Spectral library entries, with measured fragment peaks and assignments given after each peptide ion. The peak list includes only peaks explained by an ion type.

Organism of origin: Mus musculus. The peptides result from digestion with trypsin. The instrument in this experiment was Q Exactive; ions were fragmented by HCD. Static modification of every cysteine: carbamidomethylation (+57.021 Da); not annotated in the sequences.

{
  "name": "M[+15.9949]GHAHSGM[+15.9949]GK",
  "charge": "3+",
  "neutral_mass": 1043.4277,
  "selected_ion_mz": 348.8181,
  "m_z": [74.060, 84.081, 101.108, 104.053, 110.072, 129.103, 130.087, 141.066, 147.113, 186.124, 204.135, 207.088, 327.486, 408.194, 431.226, 495.224],
  "intensity": [34, 100, 6, 20, 56, 78, 31, 8, 53, 6, 14, 6, 18, 5, 7, 8],
  "label": ["y1^2", "imm K-NH3", "imm K", "imm M", "imm H", "y1-H2O", "y1-NH3", "b2-CH4SO", "y1", "y2-H2O", "y2", "b4^2", "parent-CH4SO^3", "y4", "y5-CH4SO", "y5"]
}
Probability: 99%

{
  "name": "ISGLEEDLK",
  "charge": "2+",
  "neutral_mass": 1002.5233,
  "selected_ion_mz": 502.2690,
  "m_z": [84.045, 84.081, 86.097, 88.040, 102.055, 129.103, 130.087, 147.113, 173.129, 183.113, 201.124, 258.145, 260.197, 375.225, 803.418, 890.447],
  "intensity": [10, 11, 100, 4, 7, 10, 4, 10, 14, 25, 16, 2, 4, 3, 9, 14],
  "label": ["imm E-H2O", "imm K-NH3", "imm L/I", "imm D", "imm E", "y1-H2O", "y1-NH3", "y1", "a2", "b2-H2O", "b2", "b3", "y2", "y3", "y7", "y8"]
}
Probability: 99%

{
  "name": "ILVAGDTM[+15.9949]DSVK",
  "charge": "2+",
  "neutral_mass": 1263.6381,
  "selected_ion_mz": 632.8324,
  "m_z": [129.102, 130.086, 147.112, 199.181, 227.175, 274.104, 326.244, 519.741, 696.317, 811.347, 868.370, 875.410, 939.412, 974.479, 1038.483],
  "intensity": [29, 10, 24, 84, 100, 7, 16, 6, 10, 6, 25, 15, 33, 16, 36],
  "label": ["y1-H2O", "y1-NH3", "y1", "a2", "b2", "int(GDT)", "b3", "y10^2", "y6", "y7", "y8", "y9-CH4SO", "y9", "y10-CH4SO", "y10"]
}
Probability: 99%